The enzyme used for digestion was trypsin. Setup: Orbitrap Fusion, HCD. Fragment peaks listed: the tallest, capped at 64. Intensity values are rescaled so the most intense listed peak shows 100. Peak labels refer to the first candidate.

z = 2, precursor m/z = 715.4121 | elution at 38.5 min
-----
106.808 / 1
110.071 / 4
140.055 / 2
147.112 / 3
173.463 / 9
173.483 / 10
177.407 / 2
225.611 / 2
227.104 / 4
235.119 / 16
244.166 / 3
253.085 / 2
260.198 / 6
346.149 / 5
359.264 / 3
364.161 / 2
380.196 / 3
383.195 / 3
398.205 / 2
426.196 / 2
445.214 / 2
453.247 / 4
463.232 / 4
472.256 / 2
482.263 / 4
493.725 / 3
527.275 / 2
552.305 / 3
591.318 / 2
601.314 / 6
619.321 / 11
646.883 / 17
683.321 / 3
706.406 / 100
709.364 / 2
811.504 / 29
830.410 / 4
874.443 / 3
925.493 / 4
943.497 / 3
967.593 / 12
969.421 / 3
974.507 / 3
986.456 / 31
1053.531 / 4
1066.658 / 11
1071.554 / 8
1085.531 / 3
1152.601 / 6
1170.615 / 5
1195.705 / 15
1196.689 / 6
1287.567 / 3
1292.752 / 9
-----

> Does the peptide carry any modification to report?
None to report.

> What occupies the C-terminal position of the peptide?
The residue is lysine (K).

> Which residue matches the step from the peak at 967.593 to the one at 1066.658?
Taking the difference yields 99.065, in agreement with valine (V), residue mass 99.068.

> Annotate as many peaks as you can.
706.406 parent-H2O++, 811.504 y7, 646.883 y12++, 235.119 b2, 1195.705 y11, 967.593 y9, 619.321 b6, 1066.658 y10, 1292.752 y12, 1071.554 b10, 260.198 y2, 601.314 b6-H2O, 1152.601 b11-H2O, 1170.615 b11, 346.149 b3-H2O, 227.104 PE internal, 1053.531 b10-H2O, 830.410 b8, 482.263 PEVGV internal, 453.247 PNLQ internal, 463.232 b4, 110.071 immonium H, 925.493 b9-H2O, 943.497 b9, 383.195 PEVG internal, 359.264 y3, 147.112 y1, 472.256 b9++, 364.161 b3, 527.275 b10-H2O++, 445.214 b4-H2O

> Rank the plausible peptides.
HPEVGVPNLQVIK, probability 99%

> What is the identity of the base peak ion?
The ion observed at m/z 706.406 is parent-H2O++. It represents the whole peptide after loss of water.

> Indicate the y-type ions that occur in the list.
y1, y2, y3, y7, y9, y10, y11 and y12.

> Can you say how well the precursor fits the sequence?
The theoretical value, m/z 715.4117, yields a relative error of +0.5 ppm.

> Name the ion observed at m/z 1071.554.
That peak, m/z 1071.554, is b10: the first 10 residues (HPEVGVPNLQ), charge 1+.